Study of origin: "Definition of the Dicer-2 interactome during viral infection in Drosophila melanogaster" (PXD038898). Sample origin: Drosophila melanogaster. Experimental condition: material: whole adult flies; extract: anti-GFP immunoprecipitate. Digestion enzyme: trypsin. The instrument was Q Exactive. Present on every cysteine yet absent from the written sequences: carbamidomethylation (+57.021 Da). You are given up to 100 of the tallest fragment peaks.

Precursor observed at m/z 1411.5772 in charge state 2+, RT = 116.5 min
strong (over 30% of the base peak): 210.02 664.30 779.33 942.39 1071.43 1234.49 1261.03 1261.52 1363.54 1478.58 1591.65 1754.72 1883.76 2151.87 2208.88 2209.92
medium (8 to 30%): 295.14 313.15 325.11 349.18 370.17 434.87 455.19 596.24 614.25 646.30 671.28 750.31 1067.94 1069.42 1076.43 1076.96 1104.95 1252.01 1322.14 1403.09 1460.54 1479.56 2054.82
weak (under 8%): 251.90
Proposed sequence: WDPSQGPGNEYIDEYEYDGGNSSSR, probability 0.99
Molecular formula: C120H164N32O48; Calculated monoisotopic mass: 2821.1376 Da; Share of listed intensity explained: 72%; Organism: Drosophila melanogaster; Precursor neutral mass: 2821.140 Da
Explained peaks: 1261.03 -> y(23)²⁺, 664.30 -> y(7), 1478.58 -> y(13), 2208.88 -> y(20), 1363.54 -> y(12), 1754.72 -> y(15), 1591.65 -> y(14), 2151.87 -> y(19), 1071.43 -> y(10), 942.39 -> y(9), 1234.49 -> y(11), 779.33 -> y(8), 1883.76 -> y(16), 1252.01 -> y(23)-H2O²⁺, 313.15 -> PSQ internal, 295.14 -> PSQ-H2O internal, 2054.82 -> y(18), 671.28 -> b(6), 1104.95 -> y(20)²⁺, 1460.54 -> y(13)-H2O, 349.18 -> y(3), 614.25 -> b(5), 1076.43 -> y(19)²⁺, 596.24 -> b(5)-H2O, 370.17 -> PSQG internal